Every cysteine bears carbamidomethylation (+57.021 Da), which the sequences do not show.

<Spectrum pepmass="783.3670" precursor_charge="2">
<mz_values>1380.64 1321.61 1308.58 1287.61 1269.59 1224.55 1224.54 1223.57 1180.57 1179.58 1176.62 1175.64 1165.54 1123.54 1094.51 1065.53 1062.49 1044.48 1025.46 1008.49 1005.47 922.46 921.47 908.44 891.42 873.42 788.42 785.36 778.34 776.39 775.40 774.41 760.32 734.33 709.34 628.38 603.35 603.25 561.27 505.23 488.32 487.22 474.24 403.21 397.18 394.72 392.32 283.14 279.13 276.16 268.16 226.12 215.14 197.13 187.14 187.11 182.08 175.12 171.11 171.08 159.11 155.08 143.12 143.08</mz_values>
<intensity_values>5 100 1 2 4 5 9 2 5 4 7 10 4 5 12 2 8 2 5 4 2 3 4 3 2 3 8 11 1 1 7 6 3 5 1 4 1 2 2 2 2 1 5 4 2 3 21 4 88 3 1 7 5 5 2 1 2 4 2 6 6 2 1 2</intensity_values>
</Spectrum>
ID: LTASSTCGLNGPQPY [very high]
Monoisotopic mass: 1564.7192 Da; Error: +0.2 ppm; Backbone bonds with an ion: 7 of 14; Source protein: Laminin subunit beta-2 (LAMB2, P55268); Organism: Homo sapiens; Neutral mass: 1564.719 Da; Termini: one end was not made by the enzyme; Residues whose order the peaks leave open: L1-T2, A3-G8, P12-Q13
Annotated peaks: 279.13 (y2), 1062.49 (b11), 215.14 (b2), 197.13 (b2-H2O), 1269.59 (b13-H2O), 283.14 (int GPQ), 760.32 (b8-H2O), 873.42 (b9-H2O), 187.14 (a2), 891.42 (b9), 1005.47 (b10), 1044.48 (b11-H2O), 397.18 (int NGPQ), 182.08 (y1), 1287.61 (b13), 561.27 (y5), 778.34 (b8), 268.16 (b3-H2O), 487.22 (y4-NH3)

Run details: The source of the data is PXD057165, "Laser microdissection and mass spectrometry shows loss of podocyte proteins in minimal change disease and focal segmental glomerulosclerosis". The sample was prepared from Homo sapiens. Cleaved with trypsin. MS/MS acquired on Q Exactive.